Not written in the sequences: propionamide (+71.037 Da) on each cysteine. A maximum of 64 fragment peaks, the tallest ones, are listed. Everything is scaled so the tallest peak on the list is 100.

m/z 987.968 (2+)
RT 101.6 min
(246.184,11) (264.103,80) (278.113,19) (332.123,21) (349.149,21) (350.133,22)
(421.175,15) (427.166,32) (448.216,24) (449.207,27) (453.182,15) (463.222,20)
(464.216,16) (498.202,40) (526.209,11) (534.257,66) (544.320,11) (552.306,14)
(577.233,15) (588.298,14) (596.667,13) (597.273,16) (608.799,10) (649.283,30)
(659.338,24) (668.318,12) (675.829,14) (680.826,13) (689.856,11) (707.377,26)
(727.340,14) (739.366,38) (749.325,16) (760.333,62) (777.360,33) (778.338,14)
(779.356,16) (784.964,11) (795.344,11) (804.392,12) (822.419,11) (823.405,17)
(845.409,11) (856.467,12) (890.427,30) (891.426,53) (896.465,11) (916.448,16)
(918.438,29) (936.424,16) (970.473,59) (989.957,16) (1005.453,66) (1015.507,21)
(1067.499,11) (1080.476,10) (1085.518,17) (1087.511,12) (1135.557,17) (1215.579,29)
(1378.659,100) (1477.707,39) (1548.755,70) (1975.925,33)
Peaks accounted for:
264.103 y(2) +NM
427.166 y(3) +Y
498.202 y(4) +A
597.273 y(5) +V
760.333 y(6) +Y
970.473 y(8) +PI
1085.518 y(9) +D
350.133 b(3) +DSF
463.222 b(4) +L
534.257 b(5) +A
649.283 b(6) +D
890.427 b(8) +QL
1005.453 b(9) +D
1215.579 b(11) +PI
1378.659 b(12) +Y
1477.707 b(13) +V
1548.755 b(14) +A
1067.499 y(9)-H2O
332.123 b(3)-H2O
278.113 int YN
349.149 int AYN
448.216 int VAYN
707.377 int PIYVAY
Interpretation: DSFLADQLDPIYVAYNM
Certainty: very strong
Formula: C90H131N19O29S
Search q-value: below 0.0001
Protein match: Disco-interacting protein 2 homolog B (DIP2B, Q9P265)
Protein's organism: Homo sapiens
Neutral mass: 1973.921 Da

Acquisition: The material is from Homo sapiens. The sample: material: cerebral cortex; clinical group: chronic traumatic encephalopathy; extract: sarkosyl-insoluble fraction. The protease here was trypsin. The mass spectrometer was timsTOF Pro.